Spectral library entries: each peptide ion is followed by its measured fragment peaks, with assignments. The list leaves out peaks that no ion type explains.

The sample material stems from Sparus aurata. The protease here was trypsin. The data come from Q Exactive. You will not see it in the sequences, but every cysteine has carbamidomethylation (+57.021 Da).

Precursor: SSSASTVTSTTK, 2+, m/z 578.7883
-----
982.498 47 (y10)
964.482 9 (y10-H2O)
895.464 43 (y9)
824.430 97 (y8)
806.417 9 (y8-H2O)
737.397 51 (y7)
636.351 51 (y6)
537.284 53 (y5)
482.747 24 (y10-H2O^2)
436.237 30 (y4)
403.713 7 (y8-H2O^2)
349.206 14 (y3)
333.138 8 (b4)
315.127 37 (b4-H2O)
262.101 13 (b3)
248.159 14 (y2)
246.107 6 (int SSA)
244.091 100 (b3-H2O)
228.096 15 (int SSA-H2O)
201.122 6 (int TV)
189.086 4 (int ST)
175.070 64 (b2)
171.075 9 (int ST-H2O)
159.075 37 (int SA)
157.060 33 (b2-H2O)
147.111 9 (y1)
147.075 92 (a2)
141.065 5 (int SA-H2O)
131.081 31 (int SA-CO)
130.085 5 (y1-NH3)
129.101 10 (y1-H2O)
84.081 6 (K-NH3 immonium)
-----
Posterior probability: 99%

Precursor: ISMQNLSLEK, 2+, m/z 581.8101
-----
1049.523 17 (y9)
1032.506 2 (y9-NH3)
1031.513 2 (y9-H2O)
962.492 10 (y8)
831.453 11 (y7)
814.427 7 (y7-NH3)
813.442 2 (y7-H2O)
703.394 13 (y6)
686.367 1 (y6-NH3)
589.353 5 (y5)
574.262 3 (b5)
556.253 1 (b5-H2O)
481.750 2 (y8^2)
476.269 11 (y4)
473.238 1 (y8-NH3^2)
461.179 2 (int SMQN)
442.207 1 (b4-H2O)
407.225 3 (y7-H2O^2)
389.237 4 (y3)
374.148 2 (int MQN)
356.191 1 (int QNL)
347.137 2 (int SMQ)
314.152 2 (b3-H2O)
276.154 5 (y2)
260.105 7 (int MQ)
258.143 5 (y2-H2O)
243.132 1 (int LE)
243.107 4 (int QN)
228.133 3 (int NL)
219.079 2 (int SM)
215.138 3 (int LE-CO)
201.122 14 (b2)
200.138 4 (int NL-CO)
191.084 5 (int SM-CO)
183.112 4 (b2-H2O)
173.128 15 (a2)
147.112 9 (y1)
130.086 5 (y1-NH3)
129.102 10 (y1-H2O)
104.053 26 (M immonium)
102.055 3 (E immonium)
101.071 8 (Q immonium)
87.055 3 (N immonium)
86.097 100 (L/I immonium)
84.081 6 (K-NH3 immonium)
84.045 6 (E-H2O immonium)
-----
Posterior probability: 99%

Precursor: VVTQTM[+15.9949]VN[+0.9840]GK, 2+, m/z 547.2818
-----
895.417 31 (y8)
831.417 16 (y8-CH4SO)
794.369 8 (y7)
666.310 25 (y6)
565.263 5 (y5)
488.740 8 (y9-H2O^2)
418.229 5 (y4)
319.161 19 (y3)
300.191 4 (b3)
204.134 22 (y2)
199.144 35 (b2)
187.108 7 (y2-NH3)
186.124 4 (y2-H2O)
171.149 100 (a2)
147.113 41 (y1)
130.086 28 (y1-NH3)
129.102 34 (y1-H2O)
101.071 15 (Q immonium)
84.081 27 (K-NH3 immonium)
84.045 18 (Q-NH3 immonium)
-----
Posterior probability: 99%